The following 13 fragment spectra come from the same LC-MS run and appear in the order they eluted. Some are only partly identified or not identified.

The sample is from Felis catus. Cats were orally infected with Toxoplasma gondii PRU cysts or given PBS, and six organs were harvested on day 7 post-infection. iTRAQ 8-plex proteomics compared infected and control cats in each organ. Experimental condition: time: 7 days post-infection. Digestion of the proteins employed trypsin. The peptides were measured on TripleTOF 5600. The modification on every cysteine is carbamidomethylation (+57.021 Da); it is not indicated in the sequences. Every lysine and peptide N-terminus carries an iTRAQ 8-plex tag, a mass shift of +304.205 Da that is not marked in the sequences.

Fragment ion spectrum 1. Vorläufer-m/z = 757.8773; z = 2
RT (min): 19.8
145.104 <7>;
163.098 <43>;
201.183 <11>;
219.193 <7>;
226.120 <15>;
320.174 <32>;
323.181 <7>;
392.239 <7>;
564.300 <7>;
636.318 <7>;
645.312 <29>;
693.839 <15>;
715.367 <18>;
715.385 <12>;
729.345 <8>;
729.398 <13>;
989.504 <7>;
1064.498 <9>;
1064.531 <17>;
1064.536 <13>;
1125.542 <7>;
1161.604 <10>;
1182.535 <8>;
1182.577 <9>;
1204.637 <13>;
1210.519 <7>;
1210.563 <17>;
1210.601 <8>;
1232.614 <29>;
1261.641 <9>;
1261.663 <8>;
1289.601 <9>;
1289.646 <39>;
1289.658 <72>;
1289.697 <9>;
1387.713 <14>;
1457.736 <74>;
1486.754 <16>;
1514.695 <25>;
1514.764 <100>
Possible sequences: unknown

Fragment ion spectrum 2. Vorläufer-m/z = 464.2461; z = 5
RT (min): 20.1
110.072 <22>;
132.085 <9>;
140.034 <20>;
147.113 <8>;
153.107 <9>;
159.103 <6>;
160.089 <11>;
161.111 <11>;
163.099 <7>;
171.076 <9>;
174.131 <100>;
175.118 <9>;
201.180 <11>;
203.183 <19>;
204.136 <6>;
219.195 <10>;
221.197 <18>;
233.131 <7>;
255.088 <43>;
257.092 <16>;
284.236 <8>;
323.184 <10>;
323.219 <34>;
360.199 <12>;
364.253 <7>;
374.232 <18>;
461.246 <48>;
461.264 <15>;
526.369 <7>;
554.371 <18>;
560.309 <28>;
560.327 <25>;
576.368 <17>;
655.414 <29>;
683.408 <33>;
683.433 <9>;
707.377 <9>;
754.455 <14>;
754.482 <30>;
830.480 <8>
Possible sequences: no peptide assigned

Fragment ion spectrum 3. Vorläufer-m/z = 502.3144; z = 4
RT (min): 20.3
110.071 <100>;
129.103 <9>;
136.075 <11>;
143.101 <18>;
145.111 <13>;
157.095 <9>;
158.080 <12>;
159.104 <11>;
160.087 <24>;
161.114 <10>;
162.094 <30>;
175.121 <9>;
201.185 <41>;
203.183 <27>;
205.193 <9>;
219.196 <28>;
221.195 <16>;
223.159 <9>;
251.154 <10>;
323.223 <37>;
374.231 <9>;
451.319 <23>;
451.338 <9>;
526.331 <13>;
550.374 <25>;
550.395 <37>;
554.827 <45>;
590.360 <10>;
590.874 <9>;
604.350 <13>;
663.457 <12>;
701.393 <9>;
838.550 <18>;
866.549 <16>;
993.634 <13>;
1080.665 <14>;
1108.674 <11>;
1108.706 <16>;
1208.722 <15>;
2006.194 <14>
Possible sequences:
  RALGVPGLPAARAPSLR (confidence 55%)
Fragment annotation: 175.12 y1 +R; 526.33 y10++; 1108.67 y11 +G; 323.22 b3++ +RAL

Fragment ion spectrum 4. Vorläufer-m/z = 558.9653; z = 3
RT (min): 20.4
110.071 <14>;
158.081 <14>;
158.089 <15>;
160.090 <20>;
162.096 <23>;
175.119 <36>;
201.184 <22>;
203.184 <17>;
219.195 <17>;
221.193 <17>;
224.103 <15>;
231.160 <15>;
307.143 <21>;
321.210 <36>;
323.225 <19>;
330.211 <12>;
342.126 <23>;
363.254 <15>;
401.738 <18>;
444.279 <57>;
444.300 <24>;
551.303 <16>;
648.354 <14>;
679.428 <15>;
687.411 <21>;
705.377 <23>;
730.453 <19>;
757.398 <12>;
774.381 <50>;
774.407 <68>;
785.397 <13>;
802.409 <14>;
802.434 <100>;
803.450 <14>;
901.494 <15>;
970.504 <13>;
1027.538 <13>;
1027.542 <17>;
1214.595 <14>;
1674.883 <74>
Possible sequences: none found

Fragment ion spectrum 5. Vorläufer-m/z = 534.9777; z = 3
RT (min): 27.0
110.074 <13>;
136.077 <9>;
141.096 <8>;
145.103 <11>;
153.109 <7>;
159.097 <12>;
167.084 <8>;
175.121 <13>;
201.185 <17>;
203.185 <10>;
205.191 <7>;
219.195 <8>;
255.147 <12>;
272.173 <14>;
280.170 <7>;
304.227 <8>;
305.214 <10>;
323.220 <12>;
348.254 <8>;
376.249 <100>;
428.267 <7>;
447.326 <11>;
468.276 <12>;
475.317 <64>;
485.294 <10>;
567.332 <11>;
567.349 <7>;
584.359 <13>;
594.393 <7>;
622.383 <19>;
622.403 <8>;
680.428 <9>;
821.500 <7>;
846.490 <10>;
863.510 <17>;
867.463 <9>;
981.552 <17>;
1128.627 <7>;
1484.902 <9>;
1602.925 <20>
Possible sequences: not identified

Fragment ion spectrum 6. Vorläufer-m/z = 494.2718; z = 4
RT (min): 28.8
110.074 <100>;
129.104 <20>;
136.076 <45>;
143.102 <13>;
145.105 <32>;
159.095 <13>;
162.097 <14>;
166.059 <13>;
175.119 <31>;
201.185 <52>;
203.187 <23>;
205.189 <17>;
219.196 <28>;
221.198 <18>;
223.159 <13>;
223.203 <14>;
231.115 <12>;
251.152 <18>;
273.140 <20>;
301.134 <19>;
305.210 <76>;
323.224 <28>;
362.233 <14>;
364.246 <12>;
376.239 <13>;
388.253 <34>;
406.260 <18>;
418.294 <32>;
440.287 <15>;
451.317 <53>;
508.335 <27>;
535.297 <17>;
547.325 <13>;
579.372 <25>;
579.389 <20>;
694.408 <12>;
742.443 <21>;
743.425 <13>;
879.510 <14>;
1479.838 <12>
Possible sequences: no peptide assigned

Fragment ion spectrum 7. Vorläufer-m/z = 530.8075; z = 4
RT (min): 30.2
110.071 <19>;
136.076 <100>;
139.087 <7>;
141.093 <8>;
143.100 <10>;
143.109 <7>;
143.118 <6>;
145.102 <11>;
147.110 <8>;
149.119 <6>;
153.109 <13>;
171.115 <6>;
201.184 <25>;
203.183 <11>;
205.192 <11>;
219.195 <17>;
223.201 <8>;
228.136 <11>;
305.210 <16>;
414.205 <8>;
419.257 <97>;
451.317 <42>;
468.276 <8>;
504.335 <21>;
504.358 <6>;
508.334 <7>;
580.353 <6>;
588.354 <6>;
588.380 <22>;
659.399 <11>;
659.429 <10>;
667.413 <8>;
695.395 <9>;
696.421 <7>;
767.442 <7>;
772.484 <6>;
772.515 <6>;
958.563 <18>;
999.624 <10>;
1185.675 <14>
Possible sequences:
  NLYAANGIGAVLAHK (confidence 40%)
Fragment annotation: 451.32 y1 +K; 588.38 y2 +H; 772.48 y4 +LA; 999.62 y7 +GAV; 419.26 b1 +N; 695.40 b3 +LY; 504.34 a2; 667.41 a3; 143.12 int GI-CO; 171.12 int GI; 228.14 int GIG; 110.07 immonium H; 136.08 immonium Y; 305.21 tag ion

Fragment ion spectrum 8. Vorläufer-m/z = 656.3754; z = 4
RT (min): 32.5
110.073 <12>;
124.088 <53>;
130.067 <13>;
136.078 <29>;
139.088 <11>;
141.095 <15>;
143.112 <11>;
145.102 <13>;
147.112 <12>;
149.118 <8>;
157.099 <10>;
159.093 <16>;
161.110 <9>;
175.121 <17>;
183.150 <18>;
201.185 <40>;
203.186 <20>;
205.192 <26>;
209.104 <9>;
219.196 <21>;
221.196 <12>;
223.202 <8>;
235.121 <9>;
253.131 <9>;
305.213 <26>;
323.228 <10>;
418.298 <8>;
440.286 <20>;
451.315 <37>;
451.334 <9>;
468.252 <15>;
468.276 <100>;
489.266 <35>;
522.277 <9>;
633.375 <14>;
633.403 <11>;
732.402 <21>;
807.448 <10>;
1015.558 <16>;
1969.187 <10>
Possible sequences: unidentified

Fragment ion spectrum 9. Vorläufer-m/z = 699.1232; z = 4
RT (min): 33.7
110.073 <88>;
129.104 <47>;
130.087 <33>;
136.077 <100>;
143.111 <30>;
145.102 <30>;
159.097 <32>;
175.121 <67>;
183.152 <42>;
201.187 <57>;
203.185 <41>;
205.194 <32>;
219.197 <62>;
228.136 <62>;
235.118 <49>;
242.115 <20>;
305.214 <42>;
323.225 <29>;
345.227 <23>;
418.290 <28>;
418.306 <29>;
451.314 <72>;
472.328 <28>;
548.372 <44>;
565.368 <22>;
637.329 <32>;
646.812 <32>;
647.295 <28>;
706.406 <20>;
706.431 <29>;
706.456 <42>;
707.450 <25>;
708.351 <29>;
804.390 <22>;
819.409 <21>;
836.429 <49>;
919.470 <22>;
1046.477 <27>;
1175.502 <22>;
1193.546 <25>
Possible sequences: unidentified

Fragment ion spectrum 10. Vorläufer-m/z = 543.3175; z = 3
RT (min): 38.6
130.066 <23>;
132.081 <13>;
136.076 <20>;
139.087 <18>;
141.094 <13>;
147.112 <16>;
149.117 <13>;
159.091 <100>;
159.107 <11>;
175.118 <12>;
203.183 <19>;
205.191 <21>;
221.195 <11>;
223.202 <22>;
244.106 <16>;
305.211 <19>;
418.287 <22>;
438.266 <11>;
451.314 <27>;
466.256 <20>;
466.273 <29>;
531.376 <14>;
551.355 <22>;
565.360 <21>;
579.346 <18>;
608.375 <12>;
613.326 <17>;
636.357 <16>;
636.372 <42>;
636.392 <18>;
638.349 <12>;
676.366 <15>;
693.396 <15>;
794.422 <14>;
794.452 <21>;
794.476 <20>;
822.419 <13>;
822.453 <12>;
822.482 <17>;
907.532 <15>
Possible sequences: no confident match

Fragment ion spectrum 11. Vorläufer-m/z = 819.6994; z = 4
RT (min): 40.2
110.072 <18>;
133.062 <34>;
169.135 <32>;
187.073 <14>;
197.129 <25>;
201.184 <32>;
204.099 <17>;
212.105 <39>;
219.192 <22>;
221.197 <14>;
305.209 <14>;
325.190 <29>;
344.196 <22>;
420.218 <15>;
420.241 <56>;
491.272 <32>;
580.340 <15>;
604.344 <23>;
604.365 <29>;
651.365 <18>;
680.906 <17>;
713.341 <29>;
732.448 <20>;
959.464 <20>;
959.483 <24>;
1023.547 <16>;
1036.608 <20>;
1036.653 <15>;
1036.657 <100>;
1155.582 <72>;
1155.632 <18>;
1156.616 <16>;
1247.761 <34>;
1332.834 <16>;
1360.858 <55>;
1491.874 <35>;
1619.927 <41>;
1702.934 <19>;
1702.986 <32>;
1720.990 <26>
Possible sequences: no peptide assigned

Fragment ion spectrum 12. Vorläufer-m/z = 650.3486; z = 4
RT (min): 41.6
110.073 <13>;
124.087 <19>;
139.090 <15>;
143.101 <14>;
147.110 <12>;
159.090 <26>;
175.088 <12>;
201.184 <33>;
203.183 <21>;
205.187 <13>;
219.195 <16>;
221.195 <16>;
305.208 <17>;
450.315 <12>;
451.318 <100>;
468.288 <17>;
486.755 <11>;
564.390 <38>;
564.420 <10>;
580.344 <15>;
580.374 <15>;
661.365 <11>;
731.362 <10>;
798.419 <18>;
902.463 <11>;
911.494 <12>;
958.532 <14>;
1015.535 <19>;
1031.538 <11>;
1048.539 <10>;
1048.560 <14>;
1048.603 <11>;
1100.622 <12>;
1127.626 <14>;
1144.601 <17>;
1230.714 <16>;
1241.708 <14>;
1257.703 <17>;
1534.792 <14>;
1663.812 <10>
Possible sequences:
  FSQMLHPIFEEASNVIK (confidence 60%)
Fragment annotation: 451.32 y1 +K; 468.29 y6++; 798.42 b4; 911.49 b5 +L; 1048.56 b6 +H; 1534.79 b10; 1663.81 b11 +E; 1031.54 b6-NH3; 902.46 b13-H2O++; 110.07 immonium H

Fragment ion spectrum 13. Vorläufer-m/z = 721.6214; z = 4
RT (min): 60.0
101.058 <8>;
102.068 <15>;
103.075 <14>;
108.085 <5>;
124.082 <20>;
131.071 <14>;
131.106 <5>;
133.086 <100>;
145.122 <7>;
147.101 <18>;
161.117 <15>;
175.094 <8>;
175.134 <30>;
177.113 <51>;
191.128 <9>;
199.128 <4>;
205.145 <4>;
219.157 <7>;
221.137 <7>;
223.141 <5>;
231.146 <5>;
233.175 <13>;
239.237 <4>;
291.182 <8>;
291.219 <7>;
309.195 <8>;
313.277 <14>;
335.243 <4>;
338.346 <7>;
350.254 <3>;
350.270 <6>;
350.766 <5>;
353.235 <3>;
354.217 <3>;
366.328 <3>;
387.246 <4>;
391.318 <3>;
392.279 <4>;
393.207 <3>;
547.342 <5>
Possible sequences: unassigned